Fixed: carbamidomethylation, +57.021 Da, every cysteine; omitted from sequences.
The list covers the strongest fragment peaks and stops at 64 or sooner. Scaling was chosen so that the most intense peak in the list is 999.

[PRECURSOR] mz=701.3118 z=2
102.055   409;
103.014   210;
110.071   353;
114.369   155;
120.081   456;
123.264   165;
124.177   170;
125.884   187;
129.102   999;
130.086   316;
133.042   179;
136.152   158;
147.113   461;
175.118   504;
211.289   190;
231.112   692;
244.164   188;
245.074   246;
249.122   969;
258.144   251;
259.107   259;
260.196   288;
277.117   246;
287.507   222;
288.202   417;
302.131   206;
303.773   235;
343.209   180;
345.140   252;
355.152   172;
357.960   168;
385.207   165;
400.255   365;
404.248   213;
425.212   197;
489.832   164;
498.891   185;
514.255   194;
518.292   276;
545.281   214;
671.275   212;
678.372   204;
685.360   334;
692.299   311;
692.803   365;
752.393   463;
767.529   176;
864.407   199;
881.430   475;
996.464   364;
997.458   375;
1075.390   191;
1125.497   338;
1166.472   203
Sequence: EFEDESFNKEK
Reliability: 99%
Chemical formula: C61H88N14O24 | Calculated mass: 1400.6096 Da | Explained intensity: 46% | Precursor neutral mass: 1400.609 Da | Order not fixed by the main ion series: E1-F2, S6-F7, K9-E10
Peak identities: 102.055: a1; 120.081: imm F; 129.102: y1-H2O; 130.086: y1-NH3; 147.113: y1; 249.122: a2; 258.144: y2-H2O; 259.107: b2-H2O; 277.117: b2; 404.248: y3; 518.292: y4; 692.299: prec-H2O++; 692.803: prec-NH3++; 752.393: y6; 864.407: y7-NH3; 881.430: y7; 996.464: y8; 1125.497: y9

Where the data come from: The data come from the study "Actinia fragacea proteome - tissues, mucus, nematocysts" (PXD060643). The sample was taken from Actinia fragacea. Experimental condition: material: nematocysts; extract: SDT buffer protein extract, trypsin digest. Protease used: trypsin. MS used: Q Exactive HF.